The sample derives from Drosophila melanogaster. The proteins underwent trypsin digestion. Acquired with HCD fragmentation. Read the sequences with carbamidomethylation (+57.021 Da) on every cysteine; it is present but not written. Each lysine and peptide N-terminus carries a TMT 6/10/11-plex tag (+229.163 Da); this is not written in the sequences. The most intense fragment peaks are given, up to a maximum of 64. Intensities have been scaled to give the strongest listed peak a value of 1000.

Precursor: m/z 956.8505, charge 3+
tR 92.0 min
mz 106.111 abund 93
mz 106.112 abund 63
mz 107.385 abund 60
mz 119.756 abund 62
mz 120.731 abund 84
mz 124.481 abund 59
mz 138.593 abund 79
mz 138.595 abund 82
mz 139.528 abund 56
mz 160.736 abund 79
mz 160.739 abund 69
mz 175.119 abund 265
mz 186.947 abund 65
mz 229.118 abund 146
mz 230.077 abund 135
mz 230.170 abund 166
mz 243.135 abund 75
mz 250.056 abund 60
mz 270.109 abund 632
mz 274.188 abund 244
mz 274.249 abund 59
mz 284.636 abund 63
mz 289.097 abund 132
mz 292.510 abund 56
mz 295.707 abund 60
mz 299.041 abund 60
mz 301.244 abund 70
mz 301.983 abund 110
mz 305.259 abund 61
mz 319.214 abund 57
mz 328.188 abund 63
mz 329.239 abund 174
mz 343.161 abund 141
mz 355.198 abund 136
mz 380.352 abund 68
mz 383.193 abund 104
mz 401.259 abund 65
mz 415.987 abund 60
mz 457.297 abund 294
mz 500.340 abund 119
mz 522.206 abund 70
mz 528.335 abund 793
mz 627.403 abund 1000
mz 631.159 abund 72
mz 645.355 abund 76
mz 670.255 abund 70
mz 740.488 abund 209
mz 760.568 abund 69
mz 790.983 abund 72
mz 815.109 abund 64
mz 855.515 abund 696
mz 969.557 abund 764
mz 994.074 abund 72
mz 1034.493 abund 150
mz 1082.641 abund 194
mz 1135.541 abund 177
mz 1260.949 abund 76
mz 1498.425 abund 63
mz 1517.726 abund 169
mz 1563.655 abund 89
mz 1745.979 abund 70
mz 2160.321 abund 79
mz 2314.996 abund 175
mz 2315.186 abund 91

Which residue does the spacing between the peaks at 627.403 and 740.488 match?
The residue matching the gap of 113.085 is leucine or isoleucine (L/I), residue mass 113.084.

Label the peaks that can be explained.
175.12 [y1]; 274.19 [y2]; 645.36 [y5]; 1034.49 [y8]; 1135.54 [y9]; 1517.73 [y13]; 329.24 [b1]; 457.30 [b2]; 528.34 [b3]; 627.40 [b4]; 740.49 [b5]; 855.52 [b6]; 969.56 [b7]; 1082.64 [b8]; 301.24 [a1]; 500.34 [a3]; 229.12 [int(LD)]; 230.08 [int(DN)]; 243.14 [int(LE)]; 270.11 [int(PGD)]; 289.10 [int(CQ)]; 328.19 [int(VLD)]; 343.16 [int(LDN)]; 383.19 [int(PGDL)]; 230.17 [whole tag]

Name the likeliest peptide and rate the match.
VQAVLDNLVVAPGDLTTCQLEEVR, 99%